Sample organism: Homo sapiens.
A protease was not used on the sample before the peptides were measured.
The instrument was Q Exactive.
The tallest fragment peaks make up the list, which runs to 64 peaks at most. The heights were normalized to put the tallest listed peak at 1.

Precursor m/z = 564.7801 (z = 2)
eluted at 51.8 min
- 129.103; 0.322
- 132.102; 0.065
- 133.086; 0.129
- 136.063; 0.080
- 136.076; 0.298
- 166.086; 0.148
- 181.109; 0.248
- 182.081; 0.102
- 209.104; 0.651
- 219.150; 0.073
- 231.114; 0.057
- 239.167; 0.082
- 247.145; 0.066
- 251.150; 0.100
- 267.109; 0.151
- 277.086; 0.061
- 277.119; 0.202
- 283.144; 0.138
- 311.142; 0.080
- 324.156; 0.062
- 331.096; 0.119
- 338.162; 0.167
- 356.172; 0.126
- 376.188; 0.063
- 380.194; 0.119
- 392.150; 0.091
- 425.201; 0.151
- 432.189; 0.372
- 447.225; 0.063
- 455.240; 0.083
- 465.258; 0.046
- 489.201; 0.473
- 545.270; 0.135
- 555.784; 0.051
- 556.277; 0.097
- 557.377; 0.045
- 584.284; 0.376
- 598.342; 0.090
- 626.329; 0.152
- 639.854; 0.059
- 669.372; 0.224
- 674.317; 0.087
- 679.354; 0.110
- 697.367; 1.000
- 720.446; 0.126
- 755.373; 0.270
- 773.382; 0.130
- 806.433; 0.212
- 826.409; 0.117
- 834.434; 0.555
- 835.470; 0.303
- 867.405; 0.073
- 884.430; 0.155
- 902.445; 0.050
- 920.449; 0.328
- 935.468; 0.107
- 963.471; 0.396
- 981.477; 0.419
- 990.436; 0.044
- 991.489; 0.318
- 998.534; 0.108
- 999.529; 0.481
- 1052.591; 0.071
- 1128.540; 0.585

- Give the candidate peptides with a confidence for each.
  HAFVELHEF (99%)

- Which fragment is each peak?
  b6 (697.37), b2 (209.10), b7 (834.43), b8 (963.47), b5 (584.28), y3 (432.19), y7 (920.45), y8 (991.49), y6-H2O (755.37), a2 (181.11), a6 (669.37), a7 (806.43), y2-H2O (277.12), b3-H2O (338.16), HE internal (267.11), y1 (166.09), y4 (545.27), y6 (773.38), b3 (356.17), ELH internal (380.19), b6-H2O (679.35), a8 (935.47), LH internal (251.15), y5 (674.32), b4 (455.24), FV-CO internal (219.15), FV internal (247.15), FVE internal (376.19), AFVE internal (447.23), y7-H2O (902.45)

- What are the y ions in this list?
  y1, y3, y4, y5, y6, y7 and y8.

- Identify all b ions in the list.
  b2, b3, b4, b5, b6, b7 and b8.